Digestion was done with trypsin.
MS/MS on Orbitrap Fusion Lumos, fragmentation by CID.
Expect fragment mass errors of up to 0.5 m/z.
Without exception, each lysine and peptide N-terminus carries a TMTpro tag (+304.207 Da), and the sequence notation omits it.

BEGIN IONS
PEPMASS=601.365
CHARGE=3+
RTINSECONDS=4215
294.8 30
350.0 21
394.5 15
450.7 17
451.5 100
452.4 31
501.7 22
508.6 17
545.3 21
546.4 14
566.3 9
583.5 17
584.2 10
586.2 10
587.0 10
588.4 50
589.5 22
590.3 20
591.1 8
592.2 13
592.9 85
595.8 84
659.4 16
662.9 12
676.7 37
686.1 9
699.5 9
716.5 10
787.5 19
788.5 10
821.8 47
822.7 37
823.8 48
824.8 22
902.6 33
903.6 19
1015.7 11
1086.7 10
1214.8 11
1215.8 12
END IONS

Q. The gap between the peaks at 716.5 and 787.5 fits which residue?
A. Measured gap 71.0 versus residue mass 71.0: a match to alanine (A).

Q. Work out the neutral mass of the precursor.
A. 1801.073 Da, which is the difference m/z − 1.00728 multiplied by 3.

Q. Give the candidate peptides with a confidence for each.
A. QILNEIAQHK
Conf.: 99%

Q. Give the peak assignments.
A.
294.8,y2(2+)
394.5,y4(2+)
450.7,y5(2+)
508.6,b6(2+)
588.4,y2
589.5,y2 M+1
595.8,parent-18(3+)
659.4,b3
676.7,b9(2+)
699.5,y3-17
716.5,y3
787.5,y4
788.5,y4 M+1
902.6,b5
903.6,b5 M+1
1015.7,b6
1086.7,b7
1214.8,b8

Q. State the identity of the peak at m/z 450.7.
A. m/z 450.7 is due to y5(2+), that is, the last 5 residues (IAQHK), charge 2+.